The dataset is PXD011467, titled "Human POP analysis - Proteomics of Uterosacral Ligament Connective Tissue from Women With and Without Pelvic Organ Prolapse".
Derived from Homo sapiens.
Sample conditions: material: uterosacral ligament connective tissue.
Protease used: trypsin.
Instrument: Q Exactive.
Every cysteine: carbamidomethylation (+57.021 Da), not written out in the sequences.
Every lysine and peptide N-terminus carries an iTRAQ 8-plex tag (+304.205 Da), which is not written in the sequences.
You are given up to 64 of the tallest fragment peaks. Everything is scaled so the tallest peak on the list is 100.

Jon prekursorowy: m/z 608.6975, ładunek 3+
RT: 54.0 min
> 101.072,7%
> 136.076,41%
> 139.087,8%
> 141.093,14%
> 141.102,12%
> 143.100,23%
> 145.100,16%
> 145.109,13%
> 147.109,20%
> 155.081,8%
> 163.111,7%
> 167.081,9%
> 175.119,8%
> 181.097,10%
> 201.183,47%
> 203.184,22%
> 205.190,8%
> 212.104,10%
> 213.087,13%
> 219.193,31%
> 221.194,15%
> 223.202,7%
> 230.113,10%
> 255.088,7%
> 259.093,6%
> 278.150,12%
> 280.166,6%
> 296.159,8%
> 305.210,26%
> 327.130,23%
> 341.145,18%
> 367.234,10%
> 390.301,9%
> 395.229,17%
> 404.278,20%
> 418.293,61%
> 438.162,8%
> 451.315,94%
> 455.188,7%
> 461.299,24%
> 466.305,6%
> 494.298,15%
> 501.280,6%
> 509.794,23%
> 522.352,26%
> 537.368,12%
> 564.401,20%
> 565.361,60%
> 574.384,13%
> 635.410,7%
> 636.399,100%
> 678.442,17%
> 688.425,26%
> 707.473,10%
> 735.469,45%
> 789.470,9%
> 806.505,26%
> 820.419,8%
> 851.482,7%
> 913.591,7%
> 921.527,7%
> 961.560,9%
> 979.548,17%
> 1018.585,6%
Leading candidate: LFAVAPNQ[Deamidated]NLK (75%); else LFAVAPN[Deamidated]QNLK (25%)
Too few site-determining ions to place the modification firmly.
Taxon: Homo sapiens
Observed mass: 1823.071 Da
What each peak is, taking the likeliest candidate: 212.104 = internal PN, 305.210 = cleaved tag, 341.145 = internal PNQ[Deamidated], 390.301 = a1, 418.293 = b1, 451.315 = y1, 455.188 = internal PNQ[Deamidated]N, 501.280 = y6-NH3^2, 509.794 = y6^2, 537.368 = a2, 564.401 = y2, 565.361 = b2, 636.399 = b3, 678.442 = y3, 707.473 = a4, 735.469 = b4, 789.470 = y4-H2O, 806.505 = b5, 921.527 = y5, 1018.585 = y6